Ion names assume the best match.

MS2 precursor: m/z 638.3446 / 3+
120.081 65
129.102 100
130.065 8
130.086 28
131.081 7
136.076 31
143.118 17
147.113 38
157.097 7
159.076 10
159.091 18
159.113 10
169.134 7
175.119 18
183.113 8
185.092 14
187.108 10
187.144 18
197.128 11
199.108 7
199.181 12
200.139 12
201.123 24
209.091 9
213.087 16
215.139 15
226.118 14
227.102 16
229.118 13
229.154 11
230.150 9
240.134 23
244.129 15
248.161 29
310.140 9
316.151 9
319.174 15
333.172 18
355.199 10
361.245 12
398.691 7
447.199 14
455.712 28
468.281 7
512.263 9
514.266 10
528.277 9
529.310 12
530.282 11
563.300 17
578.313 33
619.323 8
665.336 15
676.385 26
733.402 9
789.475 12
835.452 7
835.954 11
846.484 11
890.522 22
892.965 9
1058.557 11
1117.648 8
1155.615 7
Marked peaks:
147.11: y(1)
248.16: y(2)
361.25: y(3)
563.30: y(5)
676.39: y(6)
789.48: y(7)
890.52: y(8)
1117.65: y(10)
835.45: y(16)(2+)
892.97: y(17)(2+)
244.13: b(2)
528.28: b(6)
665.34: b(7)
333.17: b(7)(2+)
398.69: b(8)(2+)
455.71: b(9)(2+)
619.32: b(12)(2+)
129.10: y(1)-H2O
130.09: y(1)-NH3
230.15: y(2)-H2O
226.12: b(2)-H2O
227.10: b(2)-NH3
447.20: b(9)-NH3(2+)
316.15: LSD internal
835.95: y(16)(2+) iso1
Assignment: KN[+0.9840]GGLGHMNITLLSDITK
ID confidence: high
Elemental formula: C82H141N23O27S
Theoretical neutral mass: 1912.0088 Da
Precursor error: +1.7 ppm
Backbone bonds with an ion: 13 of 17
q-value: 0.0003
Protein: Thioredoxin-dependent peroxide reductase, mitochondrial (Prdx3, P20108)
Protein positions: 150-167
Order taken from the database: G3-G6, S14-D15

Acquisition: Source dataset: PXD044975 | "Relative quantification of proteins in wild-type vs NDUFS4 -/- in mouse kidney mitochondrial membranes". The sample analysed here came from Mus musculus. Sample conditions: material: kidney mitochondrial membranes; genotype: wild type; health: healthy; time: age 4-5 weeks. The digest was prepared with trypsin. Acquisition: HCD on Q Exactive HF.